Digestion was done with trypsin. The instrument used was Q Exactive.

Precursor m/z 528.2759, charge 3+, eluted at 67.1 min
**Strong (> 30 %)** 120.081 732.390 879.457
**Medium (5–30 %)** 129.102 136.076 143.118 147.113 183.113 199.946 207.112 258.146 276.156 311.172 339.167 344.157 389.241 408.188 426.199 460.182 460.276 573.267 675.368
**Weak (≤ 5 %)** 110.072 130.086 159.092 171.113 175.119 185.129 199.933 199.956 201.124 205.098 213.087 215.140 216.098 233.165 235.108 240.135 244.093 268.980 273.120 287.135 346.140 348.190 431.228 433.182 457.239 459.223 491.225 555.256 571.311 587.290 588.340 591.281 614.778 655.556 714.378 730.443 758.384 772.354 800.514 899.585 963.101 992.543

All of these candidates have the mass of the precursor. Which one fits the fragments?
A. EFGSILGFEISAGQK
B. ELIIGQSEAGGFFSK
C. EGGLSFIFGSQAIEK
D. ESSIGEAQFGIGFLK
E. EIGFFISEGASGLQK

The answer is C.

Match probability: 99%
Peak annotations: 120.08 (immonium F) | 129.10 (y1-H2O) | 130.09 (y1-NH3) | 143.12 (int(GL-CO)) | 147.11 (y1) | 171.11 (int(GL)) | 183.11 (int(LS-H2O)) | 185.13 (int(AI)) | 201.12 (int(LS)) | 205.10 (int(FG)) | 207.11 (int(SF-CO)) | 216.10 (a3) | 235.11 (int(SF)) | 244.09 (b3) | 258.15 (y2-H2O) | 273.12 (int(GSQ)) | 276.16 (y2) | 287.14 (int(SQA)) | 339.17 (b4-H2O) | 344.16 (int(GSQA)) | 348.19 (int(LSF)) | 389.24 (y3) | 426.20 (b5-H2O) | 431.23 (y8-H2O++) | 460.28 (y4) | 571.31 (y5-NH3) | 573.27 (b6-H2O) | 588.34 (y5) | 591.28 (b6) | 675.37 (y6) | 714.38 (y7-H2O) | 732.39 (y7) | 879.46 (y8) | 992.54 (y9)